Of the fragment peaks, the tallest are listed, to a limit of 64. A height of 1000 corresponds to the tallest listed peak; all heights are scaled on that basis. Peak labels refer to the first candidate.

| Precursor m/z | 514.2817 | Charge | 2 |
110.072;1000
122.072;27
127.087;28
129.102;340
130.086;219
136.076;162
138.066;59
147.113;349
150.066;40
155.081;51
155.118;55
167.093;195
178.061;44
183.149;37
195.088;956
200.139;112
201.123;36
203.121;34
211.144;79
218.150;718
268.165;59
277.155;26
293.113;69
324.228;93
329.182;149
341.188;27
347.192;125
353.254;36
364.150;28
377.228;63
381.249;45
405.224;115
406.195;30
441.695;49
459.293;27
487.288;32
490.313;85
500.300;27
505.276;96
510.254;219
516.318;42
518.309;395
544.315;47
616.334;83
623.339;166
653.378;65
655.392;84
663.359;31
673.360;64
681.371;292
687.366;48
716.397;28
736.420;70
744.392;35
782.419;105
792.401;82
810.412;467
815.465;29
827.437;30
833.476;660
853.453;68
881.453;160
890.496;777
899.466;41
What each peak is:
- y1, 147.113
- y2, 218.150
- y3, 347.192
- y4, 510.254
- y5, 623.339
- y6, 736.420
- y7, 833.476
- y8, 890.496
- b2, 195.088
- b4, 405.224
- b5, 518.309
- b6, 681.371
- b6++, 341.188
- b7, 810.412
- b8, 881.453
- y1-H2O, 129.102
- y1-NH3, 130.086
- y2-H2O, 200.139
- y2-NH3, 201.123
- y3-H2O, 329.182
- y7-H2O, 815.465
- b5-H2O, 500.300
- b6-H2O, 663.359
- b7-H2O, 792.401
- a2, 167.093
- a4, 377.228
- a5, 490.313
- a6, 653.378
- a7, 782.419
- a8, 853.453
- precursor-H2O++, 505.276
- internal GP-CO, 127.087
- internal GP, 155.081
- internal PL-CO, 183.149
- internal PL, 211.144
- internal GPL, 268.165
- internal LY, 277.155
- internal YE, 293.113
- internal PLL, 324.228
- internal YEA, 364.150
- internal GPLL, 381.249
- internal LYE, 406.195
- internal PLLY, 487.288
- internal PLLYE, 616.334
- internal PLLYEA, 687.366
- immonium H, 110.072
- immonium Y, 136.076
Top candidate: HGPLLYEAK - firm, 99%
Chemical formula: C48H74N12O13
Calculated monoisotopic mass: 1026.5498 Da
Share of listed intensity explained: 92%
Backbone bonds with an ion: 8 of 8
From protein: Mortality factor 4-like protein 1 (MORF4L1, Q9UBU8)
Residues: 21-29
Measured neutral mass: 1026.549 Da
Order not fixed by the main ion series: none

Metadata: The specimen is from Homo sapiens. The peptide ions were fragmented by HCD.